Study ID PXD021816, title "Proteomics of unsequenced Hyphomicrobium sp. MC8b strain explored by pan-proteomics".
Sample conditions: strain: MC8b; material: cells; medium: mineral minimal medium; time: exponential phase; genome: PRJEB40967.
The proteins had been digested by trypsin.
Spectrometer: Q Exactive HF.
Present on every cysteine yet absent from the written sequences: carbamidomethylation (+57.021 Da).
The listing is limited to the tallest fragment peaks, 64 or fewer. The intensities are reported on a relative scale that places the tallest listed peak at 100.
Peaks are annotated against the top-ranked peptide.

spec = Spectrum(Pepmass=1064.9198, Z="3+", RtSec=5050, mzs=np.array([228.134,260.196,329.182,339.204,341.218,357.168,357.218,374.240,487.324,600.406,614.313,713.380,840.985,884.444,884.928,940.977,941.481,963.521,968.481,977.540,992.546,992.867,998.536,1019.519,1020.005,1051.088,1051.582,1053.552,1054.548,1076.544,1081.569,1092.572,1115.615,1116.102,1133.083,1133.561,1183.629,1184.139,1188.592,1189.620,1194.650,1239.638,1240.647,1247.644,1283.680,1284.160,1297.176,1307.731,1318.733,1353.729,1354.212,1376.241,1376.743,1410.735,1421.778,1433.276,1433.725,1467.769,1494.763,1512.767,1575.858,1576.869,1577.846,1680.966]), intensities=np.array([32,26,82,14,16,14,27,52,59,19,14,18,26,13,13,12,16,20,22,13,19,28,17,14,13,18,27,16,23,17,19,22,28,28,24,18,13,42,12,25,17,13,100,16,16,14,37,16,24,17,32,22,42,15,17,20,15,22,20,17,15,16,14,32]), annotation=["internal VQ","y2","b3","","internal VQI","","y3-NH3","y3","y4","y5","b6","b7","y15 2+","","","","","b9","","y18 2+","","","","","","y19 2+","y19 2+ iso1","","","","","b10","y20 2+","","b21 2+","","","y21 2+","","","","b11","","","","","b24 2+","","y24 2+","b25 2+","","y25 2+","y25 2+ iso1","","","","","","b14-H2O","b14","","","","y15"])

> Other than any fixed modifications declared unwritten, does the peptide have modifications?
Modifications to report: none.

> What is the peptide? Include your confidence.
TVQIDGVLHEFSSVPGVREDVTNIILNIK
ID confidence: 90%

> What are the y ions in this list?
y2, y3, y4, y5, y15, y18, y19, y20, y21, y24 and y25.